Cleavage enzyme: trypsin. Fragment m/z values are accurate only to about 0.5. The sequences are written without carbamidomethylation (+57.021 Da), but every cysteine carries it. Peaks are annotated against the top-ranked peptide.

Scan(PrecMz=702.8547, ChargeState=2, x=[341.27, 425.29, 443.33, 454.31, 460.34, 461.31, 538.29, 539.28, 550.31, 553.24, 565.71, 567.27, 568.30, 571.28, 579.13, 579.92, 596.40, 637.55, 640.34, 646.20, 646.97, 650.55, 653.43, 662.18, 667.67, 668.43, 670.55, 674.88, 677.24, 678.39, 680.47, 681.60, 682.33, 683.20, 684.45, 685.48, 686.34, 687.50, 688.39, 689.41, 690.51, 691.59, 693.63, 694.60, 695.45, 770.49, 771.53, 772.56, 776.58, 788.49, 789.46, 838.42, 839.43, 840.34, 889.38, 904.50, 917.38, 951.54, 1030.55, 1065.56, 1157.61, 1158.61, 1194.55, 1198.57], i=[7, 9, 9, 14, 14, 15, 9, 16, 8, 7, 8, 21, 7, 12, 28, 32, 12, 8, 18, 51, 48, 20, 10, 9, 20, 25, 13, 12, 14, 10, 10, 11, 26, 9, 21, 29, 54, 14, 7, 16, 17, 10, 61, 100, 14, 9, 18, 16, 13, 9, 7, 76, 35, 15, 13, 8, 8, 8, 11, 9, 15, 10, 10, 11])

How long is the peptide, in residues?
Peptide length = 12 residues.

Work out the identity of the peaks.
553.24 y4, 640.34 y5 +S, 838.42 y7 +PT, 951.54 y8 +L, 1065.56 y9 +N, 1194.55 y10 +E, 454.31 b4, 567.27 b5 +L, 637.55 y11-H2O^2, 550.31 b5-NH3, 539.28 a5, 693.63 parent-H2O^2, 568.30 b5 13C, 839.43 y7 13C

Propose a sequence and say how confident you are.
LPENLPTSYENK (prob. 99%)

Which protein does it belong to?
Arrestin C-terminal-like domain-containing protein (A0A8W8HSA2), residues 107 to 118; the same sequence is also encoded elsewhere (other genes: 2).